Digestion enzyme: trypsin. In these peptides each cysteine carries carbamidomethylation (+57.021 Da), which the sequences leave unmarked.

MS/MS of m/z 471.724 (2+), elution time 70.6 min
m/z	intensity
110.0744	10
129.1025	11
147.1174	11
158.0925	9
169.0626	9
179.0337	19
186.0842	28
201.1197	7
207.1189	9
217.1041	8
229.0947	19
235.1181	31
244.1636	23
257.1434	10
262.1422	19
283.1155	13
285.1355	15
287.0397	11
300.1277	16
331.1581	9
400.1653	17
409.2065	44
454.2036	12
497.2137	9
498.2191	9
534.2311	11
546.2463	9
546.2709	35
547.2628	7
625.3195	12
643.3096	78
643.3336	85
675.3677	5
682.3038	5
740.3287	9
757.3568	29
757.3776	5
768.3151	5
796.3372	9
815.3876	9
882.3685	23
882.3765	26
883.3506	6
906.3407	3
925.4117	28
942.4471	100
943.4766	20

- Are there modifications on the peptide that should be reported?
  Nope.

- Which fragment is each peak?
  129.1025 y1-H2O; 158.0925 a2; 169.0626 b2-NH3; 186.0842 b2; 262.1422 y2; 300.1277 b3; 409.2065 y3; 497.2137 int. PHFD; 534.2311 b5; 546.2709 y4; 625.3195 y5-H2O; 643.3096 y5; 740.3287 y6-NH3; 757.3568 y6; 796.3372 b7

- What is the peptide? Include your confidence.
  ANNPHFDK - very strong

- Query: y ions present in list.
  y2, y3, y4, y5 and y6.